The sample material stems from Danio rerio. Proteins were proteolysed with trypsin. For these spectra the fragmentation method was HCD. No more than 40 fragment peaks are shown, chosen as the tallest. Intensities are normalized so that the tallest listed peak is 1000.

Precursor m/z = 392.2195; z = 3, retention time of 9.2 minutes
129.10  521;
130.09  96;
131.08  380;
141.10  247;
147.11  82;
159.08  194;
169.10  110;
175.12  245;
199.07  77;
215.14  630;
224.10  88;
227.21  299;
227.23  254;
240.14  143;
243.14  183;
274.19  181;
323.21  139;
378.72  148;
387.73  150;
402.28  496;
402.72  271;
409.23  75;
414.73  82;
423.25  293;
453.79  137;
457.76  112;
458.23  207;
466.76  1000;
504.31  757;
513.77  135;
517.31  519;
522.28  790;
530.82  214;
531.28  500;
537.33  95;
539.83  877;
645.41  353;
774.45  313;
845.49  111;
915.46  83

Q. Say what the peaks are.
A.
y1 +K	147.11
y3 +VR	402.28
y4 +D	517.31
y5 +K	645.41
y5^2	323.21
y6 +E	774.45
y6^2	387.73
y7 +A	845.49
y7^2	423.25
y8^2 +S	466.76
y9^2 +E	531.28
b2 +LE	243.14
y1-H2O	129.10
y1-NH3	130.09
y6-H2O^2	378.72
y7-NH3^2	414.73
y8-H2O^2	457.76
y9-H2O^2	522.28
a2	215.14
SA-CO internal	131.08
SA internal	159.08

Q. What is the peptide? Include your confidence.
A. LESAEKDVRK
Posterior probability: 0.99

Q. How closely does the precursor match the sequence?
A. The mass error is +1.1 ppm, as the calculated m/z is 392.2191.

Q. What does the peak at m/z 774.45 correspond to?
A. The annotation at m/z 774.45 is y6, which stands for the last 6 residues (EKDVRK), charge 1+.

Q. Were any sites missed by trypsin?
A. The enzyme failed to cut after K6 and R9, giving a count of 2.